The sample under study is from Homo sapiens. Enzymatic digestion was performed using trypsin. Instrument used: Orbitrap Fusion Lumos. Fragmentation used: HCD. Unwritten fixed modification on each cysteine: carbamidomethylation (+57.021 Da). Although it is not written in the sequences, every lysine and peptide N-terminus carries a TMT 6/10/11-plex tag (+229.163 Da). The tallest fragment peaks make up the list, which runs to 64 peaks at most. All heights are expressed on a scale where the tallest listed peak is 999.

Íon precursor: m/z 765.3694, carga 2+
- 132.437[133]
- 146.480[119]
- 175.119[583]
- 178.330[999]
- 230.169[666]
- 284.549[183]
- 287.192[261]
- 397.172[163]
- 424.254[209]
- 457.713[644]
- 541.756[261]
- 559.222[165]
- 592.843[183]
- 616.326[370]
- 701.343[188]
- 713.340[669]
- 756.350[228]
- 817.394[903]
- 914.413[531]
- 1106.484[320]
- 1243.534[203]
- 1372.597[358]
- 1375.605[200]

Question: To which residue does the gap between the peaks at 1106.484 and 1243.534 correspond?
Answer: The gap is 137.050, which matches histidine (H), residue mass 137.059.

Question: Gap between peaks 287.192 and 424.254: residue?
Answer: The gap comes to 137.062. The residue that fits is histidine (H), residue mass 137.059.

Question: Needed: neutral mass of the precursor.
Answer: Take the m/z, subtract 1.00728, multiply what remains by 2, and you get 1528.724 Da.

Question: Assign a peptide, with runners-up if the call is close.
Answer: GHSSDSNPAICR [near certain]

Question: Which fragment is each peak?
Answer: 175.119 is y(1), 230.169 is cleaved tag, 287.192 is b(1), 424.254 is b(2), 457.713 is b(7)²⁺, 541.756 is b(9)²⁺, 616.326 is y(5), 713.340 is b(5), 756.350 is parent-H2O²⁺, 817.394 is y(7), 914.413 is b(7), 1106.484 is y(10), 1243.534 is y(11)

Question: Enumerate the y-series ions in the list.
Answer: y1, y5, y7, y10 and y11.

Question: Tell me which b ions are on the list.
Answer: b1, b2, b5, b7 and b9.